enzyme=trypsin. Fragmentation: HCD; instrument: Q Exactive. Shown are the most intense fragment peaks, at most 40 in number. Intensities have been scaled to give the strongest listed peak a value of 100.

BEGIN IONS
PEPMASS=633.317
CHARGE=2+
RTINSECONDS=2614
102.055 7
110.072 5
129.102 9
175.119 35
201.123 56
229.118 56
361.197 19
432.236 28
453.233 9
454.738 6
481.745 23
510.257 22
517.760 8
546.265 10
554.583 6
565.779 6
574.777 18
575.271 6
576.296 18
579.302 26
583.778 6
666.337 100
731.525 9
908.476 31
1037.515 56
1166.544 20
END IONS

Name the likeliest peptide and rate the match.
VEEK(gg)SFAWR [secure, 99%]

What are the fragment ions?
175.119 → y1+
361.197 → y2+
432.236 → y3+
579.302 → y4+
666.337 → y5+
908.476 → y6+
454.738 → y6++
1037.515 → y7+
1166.544 → y8+
583.778 → y8++
229.118 → b2+
546.265 → b8++
510.257 → y7-H2O++
574.777 → y8-H2O++
575.271 → y8-NH3++
201.123 → a2+
102.055 → imm. E

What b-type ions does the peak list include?
b2 and b8.

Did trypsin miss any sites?
No missed cleavages.

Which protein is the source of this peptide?
Antiviral innate immune response effector IFIT1 (Ifit1, Q64282), residues 397 to 405.

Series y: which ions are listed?
y1, y2, y3, y4, y5, y6, y7 and y8.